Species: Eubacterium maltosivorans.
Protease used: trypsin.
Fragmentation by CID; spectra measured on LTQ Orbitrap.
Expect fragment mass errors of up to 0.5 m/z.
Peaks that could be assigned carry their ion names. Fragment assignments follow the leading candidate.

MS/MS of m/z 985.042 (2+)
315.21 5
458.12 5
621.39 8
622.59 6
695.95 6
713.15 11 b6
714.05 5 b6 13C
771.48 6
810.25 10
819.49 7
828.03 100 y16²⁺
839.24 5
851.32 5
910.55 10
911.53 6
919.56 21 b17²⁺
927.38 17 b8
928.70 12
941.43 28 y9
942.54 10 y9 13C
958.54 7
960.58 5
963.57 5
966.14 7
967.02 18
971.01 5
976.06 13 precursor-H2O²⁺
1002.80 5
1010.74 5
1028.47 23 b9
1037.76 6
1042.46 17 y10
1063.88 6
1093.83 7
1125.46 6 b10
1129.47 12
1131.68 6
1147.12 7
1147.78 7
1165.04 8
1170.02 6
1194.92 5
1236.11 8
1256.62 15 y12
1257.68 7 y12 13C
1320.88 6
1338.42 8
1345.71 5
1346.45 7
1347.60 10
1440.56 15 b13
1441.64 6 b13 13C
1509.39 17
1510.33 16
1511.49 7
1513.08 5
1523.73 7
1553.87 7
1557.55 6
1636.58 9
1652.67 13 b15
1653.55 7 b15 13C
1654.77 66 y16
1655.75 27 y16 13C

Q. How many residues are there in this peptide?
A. 18 residues in total.

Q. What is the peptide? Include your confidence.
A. WKPGEDTLTPSLDLVGKL
Assignment confidence: 99%
Lower-ranked matches: none close